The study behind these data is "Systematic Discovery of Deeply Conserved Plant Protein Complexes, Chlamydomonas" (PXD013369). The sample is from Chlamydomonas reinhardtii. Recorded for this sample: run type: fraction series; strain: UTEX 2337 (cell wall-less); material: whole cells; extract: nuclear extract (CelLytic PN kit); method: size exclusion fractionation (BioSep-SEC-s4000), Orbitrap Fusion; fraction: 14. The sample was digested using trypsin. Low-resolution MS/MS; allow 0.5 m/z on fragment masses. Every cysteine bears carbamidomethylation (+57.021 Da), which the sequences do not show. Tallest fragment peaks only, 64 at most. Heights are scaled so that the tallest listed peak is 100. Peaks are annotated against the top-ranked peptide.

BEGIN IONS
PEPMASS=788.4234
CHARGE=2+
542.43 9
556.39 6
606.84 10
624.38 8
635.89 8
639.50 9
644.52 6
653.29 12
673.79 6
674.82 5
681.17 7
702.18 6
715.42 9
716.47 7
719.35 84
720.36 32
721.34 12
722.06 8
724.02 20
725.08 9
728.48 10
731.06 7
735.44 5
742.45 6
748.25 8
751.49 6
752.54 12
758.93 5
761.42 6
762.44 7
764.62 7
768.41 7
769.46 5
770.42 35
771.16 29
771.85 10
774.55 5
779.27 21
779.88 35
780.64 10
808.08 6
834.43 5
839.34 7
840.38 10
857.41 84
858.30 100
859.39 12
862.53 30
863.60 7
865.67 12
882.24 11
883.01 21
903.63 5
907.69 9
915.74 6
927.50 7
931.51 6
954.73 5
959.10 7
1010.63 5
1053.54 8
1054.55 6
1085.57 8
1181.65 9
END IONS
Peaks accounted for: 719.35 -> y6; 834.43 -> y7 +D; 724.02 -> y12^2; 742.45 -> b6; 857.41 -> b7 +D; 1053.54 -> b9 +PV; 1181.65 -> b10 +Q; 839.34 -> b7-H2O; 840.38 -> b7-NH3; 779.88 -> prec-H2O^2; 720.36 -> y6 isotope; 1054.55 -> b9 isotope
Sequence: ERIETIDPVQFTK, probability 99%
PTMs: none | Formula: C70H114N18O23 | Error: +1.2 ppm | Cleavages seen: 5 of 12 | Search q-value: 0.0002 | Source protein: 2-oxoglutarate dehydrogenase, mitochondrial (CHLRE_12g537200v5, A0A2K3D581) | Residues: 230-242 | Species: Chlamydomonas reinhardtii | Neutral mass: 1574.832 Da